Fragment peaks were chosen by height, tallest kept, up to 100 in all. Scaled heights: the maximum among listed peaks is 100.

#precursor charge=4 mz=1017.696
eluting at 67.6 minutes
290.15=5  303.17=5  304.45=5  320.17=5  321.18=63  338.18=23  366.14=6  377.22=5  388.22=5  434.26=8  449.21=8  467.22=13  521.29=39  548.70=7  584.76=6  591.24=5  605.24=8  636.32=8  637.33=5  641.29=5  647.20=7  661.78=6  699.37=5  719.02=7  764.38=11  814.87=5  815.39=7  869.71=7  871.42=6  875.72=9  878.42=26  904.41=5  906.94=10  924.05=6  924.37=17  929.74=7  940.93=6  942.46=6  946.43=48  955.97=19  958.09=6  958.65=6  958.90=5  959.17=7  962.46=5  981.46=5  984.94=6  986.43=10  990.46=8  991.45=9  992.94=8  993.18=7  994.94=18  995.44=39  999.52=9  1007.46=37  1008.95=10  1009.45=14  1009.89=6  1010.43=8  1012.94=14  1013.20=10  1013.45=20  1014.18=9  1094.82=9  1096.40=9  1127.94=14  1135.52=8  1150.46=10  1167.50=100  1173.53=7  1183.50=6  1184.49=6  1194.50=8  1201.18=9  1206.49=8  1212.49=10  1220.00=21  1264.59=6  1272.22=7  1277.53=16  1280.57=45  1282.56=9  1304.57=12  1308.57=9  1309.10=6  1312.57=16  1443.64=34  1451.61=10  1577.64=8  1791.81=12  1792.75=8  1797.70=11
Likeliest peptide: VHTEC[Carbamidomethyl]C[Carbamidomethyl]HGDLLEC[Carbamidomethyl]ADDRADLAK[Carboxymethyl]YIC[Carbamidomethyl]ENQDSISSK, probability 75%
Matched peaks:
- y3, 321.18
- y4, 434.26
- y5, 521.29
- y6, 636.32
- y7, 764.38
- y8, 878.42
- y9, 1007.46
- y10, 1167.50
- y11, 1280.57
- y12, 1443.64
- y22^2+, 1309.10
- y25^3+, 991.45
- y30^3+, 1201.18
- y32^4+, 958.65
- b3, 338.18
- b4, 467.22
- b9, 1096.40
- b9^2+, 548.70
- b9^3+, 366.14
- b10^2+, 605.24
- b11^2+, 661.78
- b12, 1451.61
- b15, 1797.70
- b19^2+, 1127.94
- b20^2+, 1184.49
- b21^2+, 1220.00
- b22^3+, 875.72
- y3-H2O, 303.17
- y10-NH3, 1150.46
- y30-NH3^2+, 1792.75
- b3-H2O, 320.17
- b4-H2O, 449.21
- b11-H2O, 1304.57
- precursor-H2O^4+, 1013.20
- precursor-NH3^4+, 1013.45
- y32^4+ M+1, 958.90

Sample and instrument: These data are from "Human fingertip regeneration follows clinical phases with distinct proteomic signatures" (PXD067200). Species: Homo sapiens. Enzyme used for proteolysis: trypsin. The mass spectrometer was Q Exactive HF.